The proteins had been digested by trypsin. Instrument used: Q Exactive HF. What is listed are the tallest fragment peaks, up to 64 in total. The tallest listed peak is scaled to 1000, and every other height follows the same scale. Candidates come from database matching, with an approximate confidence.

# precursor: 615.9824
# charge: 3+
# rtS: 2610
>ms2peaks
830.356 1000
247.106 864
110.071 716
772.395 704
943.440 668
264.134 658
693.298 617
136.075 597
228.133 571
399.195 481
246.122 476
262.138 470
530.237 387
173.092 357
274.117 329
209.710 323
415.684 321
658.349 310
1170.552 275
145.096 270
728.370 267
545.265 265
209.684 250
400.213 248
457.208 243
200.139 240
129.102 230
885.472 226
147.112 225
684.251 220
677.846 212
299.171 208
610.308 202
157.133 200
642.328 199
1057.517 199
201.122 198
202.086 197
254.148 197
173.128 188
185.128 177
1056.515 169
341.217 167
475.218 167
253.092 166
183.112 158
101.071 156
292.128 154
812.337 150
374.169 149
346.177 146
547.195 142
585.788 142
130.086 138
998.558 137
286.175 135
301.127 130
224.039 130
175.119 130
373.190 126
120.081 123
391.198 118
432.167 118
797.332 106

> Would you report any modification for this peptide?
No, none.

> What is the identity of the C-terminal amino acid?
Lysine, symbol K.

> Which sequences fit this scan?
- QYVTALNIIHYMHDK	99%

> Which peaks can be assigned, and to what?
101.071 (a1), 110.071 (imm(H)), 129.102 (y1-H2O), 130.086 (y1-NH3), 136.075 (imm(Y)), 145.096 (internal-TA-CO), 147.112 (y1), 157.133 (internal-AL-CO), 173.092 (internal-TA), 173.128 (internal-VT-CO), 183.112 (internal-VT-H2O), 185.128 (internal-AL), 200.139 (internal-LN-CO), 201.122 (internal-VT), 228.133 (internal-LN), 253.092 (internal-HD), 262.138 (y2), 264.134 (a2), 274.117 (b2-H2O), 286.175 (internal-TAL), 292.128 (b2), 299.171 (internal-ALN), 301.127 (internal-HY), 341.217 (internal-LNI), 373.190 (b3-H2O), 374.169 (b3-NH3), 391.198 (b3), 399.195 (y3), 415.684 (y6^2), 432.167 (internal-HYM), 475.218 (b4-NH3), 530.237 (y4), 545.265 (b5-H2O), 547.195 (internal-YMHD), 585.788 (y9^2), 610.308 (prec-NH3^3), 642.328 (y10^2), 658.349 (b6-H2O), 677.846 (y11^2), 693.298 (y5), 728.370 (y12^2), 772.395 (b7-H2O), 830.356 (y6), 885.472 (b8-H2O), 943.440 (y7), 998.558 (b9-H2O), 1056.515 (y8), 1057.517 (y8 13C)

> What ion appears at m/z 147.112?
mz=147.112; ion=y1; description=the last residue (K), charge 1+

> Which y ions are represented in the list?
y1, y2, y3, y4, y5, y6, y7, y8, y9, y10, y11 and y12.

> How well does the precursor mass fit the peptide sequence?
Expected m/z 615.9821; deviation +0.6 ppm.

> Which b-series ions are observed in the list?
b2 and b3.